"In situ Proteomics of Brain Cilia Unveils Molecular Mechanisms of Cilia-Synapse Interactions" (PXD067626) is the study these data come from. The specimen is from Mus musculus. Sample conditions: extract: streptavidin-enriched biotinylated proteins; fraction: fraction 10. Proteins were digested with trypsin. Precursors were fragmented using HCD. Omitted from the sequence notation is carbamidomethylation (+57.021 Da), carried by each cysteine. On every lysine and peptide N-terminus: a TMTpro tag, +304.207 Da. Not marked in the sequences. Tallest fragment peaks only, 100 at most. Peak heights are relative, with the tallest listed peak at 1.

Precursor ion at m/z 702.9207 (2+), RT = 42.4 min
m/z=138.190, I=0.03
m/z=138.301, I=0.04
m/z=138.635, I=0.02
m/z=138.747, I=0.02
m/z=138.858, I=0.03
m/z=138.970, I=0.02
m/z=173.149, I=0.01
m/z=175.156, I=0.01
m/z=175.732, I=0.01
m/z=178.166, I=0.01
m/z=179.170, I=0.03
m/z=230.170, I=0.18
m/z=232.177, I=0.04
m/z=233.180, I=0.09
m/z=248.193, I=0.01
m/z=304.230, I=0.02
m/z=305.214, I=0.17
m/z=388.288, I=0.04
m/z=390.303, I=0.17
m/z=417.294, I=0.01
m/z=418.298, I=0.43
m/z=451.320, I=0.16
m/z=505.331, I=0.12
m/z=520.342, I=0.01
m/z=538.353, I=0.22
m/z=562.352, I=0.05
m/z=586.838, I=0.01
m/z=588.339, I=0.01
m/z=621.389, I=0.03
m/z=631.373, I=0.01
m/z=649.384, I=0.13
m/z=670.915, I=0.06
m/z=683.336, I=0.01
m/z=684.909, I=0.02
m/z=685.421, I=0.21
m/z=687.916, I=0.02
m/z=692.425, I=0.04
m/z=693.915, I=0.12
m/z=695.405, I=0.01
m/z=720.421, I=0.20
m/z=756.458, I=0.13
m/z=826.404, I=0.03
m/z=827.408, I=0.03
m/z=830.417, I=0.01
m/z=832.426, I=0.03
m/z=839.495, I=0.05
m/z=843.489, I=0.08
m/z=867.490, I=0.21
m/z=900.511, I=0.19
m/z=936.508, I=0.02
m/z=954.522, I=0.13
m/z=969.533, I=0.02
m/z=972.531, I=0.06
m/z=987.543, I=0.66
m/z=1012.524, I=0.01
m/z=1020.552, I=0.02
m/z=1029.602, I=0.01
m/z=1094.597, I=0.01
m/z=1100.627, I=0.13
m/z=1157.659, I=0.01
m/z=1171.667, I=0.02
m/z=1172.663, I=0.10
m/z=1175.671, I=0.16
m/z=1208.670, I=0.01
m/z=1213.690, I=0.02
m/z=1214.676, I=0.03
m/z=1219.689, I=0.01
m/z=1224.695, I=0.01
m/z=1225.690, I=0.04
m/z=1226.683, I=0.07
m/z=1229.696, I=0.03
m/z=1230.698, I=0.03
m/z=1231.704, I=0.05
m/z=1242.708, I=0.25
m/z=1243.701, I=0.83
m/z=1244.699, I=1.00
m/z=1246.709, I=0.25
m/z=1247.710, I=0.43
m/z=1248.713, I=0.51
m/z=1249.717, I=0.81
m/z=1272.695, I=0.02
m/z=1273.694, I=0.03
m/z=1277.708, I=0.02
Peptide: ISGSAFSK
ID confidence: 0.99
Bond coverage: 7 of 7 | Neutral mass: 1403.827 Da | Order taken from the database: none
Assignments: cleaved tag at 305.214, a(1) at 390.303, b(1) at 418.298, y(1) at 451.320, b(2) at 505.331, y(2)-H2O at 520.342, y(2) at 538.353, b(3) at 562.352, a(4) at 621.389, b(4)-H2O at 631.373, b(4) at 649.384, y(3) at 685.421, a(5) at 692.425, prec-H2O++ at 693.915, b(5) at 720.421, y(4) at 756.458, a(6) at 839.495, y(5) at 843.489, b(6) at 867.490, y(6) at 900.511, b(7)-H2O at 936.508, b(7) at 954.522, y(7)-H2O at 969.533, y(7) at 987.543